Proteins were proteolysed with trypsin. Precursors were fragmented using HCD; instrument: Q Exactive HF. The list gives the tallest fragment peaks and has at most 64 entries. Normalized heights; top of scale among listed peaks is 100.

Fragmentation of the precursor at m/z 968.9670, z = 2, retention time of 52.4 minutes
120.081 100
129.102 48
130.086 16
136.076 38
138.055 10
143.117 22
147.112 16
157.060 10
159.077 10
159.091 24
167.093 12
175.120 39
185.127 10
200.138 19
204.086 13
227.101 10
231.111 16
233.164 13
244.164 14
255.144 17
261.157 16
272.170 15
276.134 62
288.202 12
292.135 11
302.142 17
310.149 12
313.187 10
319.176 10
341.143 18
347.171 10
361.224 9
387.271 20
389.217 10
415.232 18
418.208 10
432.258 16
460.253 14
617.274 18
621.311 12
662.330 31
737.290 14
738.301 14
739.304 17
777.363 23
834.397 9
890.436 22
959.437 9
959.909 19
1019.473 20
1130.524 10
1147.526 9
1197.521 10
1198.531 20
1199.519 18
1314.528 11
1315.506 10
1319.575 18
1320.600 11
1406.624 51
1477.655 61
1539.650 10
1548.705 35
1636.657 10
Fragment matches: [(175.120, "y1 +R"), (288.202, "y2 +L"), (387.271, "y3 +V"), (662.330, "y5 +C(cam)D"), (777.363, "y6 +D"), (890.436, "y7 +L"), (1019.473, "y8 +E"), (1147.526, "y9 +Q"), (1319.575, "y10 +D(cam)"), (1406.624, "y11 +S"), (1477.655, "y12 +A"), (1548.705, "y13 +A"), (276.134, "b3 +GAF"), (389.217, "b4 +L"), (460.253, "b5 +A"), (1130.524, "y9-NH3"), (361.224, "a4"), (432.258, "a5"), (159.077, "int. AS"), (185.127, "int. LA"), (233.164, "int. FL-CO"), (261.157, "int. FL"), (120.081, "imm. F")]
First choice: GAFLAASD(cam)QELDC(cam)DVLR (highly likely, 90%)
PTMs: carbamidomethylation on D8 and carbamidomethylation on C13; Chemical formula: C81H129N23O30S; Precursor mass error: +10.2 ppm; Backbone bonds with an ion: 13 of 16; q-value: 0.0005; Observed mass: 1935.919 Da; Order not shown by the fragments: G1-F3, C13-D14